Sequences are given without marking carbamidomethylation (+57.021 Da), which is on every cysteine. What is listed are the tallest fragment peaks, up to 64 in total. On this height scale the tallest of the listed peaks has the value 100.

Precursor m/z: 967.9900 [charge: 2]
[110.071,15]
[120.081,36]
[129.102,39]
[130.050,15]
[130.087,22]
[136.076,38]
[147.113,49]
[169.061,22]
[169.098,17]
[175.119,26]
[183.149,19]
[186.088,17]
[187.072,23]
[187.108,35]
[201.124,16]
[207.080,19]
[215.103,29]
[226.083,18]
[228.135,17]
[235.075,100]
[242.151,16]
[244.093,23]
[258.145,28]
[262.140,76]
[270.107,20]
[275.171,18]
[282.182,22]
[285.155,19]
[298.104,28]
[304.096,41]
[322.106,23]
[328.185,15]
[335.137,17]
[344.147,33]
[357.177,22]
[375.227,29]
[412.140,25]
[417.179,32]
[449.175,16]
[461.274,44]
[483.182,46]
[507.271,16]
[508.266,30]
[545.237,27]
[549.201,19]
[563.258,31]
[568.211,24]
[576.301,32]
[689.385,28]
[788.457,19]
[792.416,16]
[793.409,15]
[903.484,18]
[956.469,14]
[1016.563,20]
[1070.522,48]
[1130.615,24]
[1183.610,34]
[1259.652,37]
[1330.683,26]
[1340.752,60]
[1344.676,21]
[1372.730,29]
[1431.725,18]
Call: M[+15.9949]SSLQLDQLDVIDSVQK, probability 0.99
Calculated mass: 1933.9667 Da
Intensity explained: 39%
Bonds covered: 12 of 16
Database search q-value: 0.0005
Order taken from the database: M1-S2, L4-Q5, D7-Q8, S14-V15
Labelled peaks: {"147.11": "y1 +K", "275.17": "y2 +Q", "461.27": "y4 +SV", "576.30": "y5 +D", "689.39": "y6 +I", "788.46": "y7 +V", "903.48": "y8 +D", "1016.56": "y9 +L", "1259.65": "y11 +DQ", "1372.73": "y12 +L", "235.08": "b2 +M[+15.9949]S", "322.11": "b3 +S", "563.26": "b5 +LQ", "129.10": "y1-H2O", "130.09": "y1-NH3", "258.15": "y2-NH3", "304.10": "b3-H2O", "417.18": "b4-H2O", "545.24": "b5-H2O", "207.08": "a2", "328.19": "internal-LDV", "357.18": "internal-QLD"}

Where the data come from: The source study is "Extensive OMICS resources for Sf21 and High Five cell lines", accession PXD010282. Organisms in this study: Spodoptera frugiperda and Trichoplusia ni. Conditions of this sample: strain: Sf21; material: cells; extract: tryptic peptides, high pH reversed-phase prefractionated; method: MaxQuant Andromeda peak list, HCD FTMS. Digest: trypsin. Fragment peaks have been charge-reduced to 1+ wherever their charge could be determined.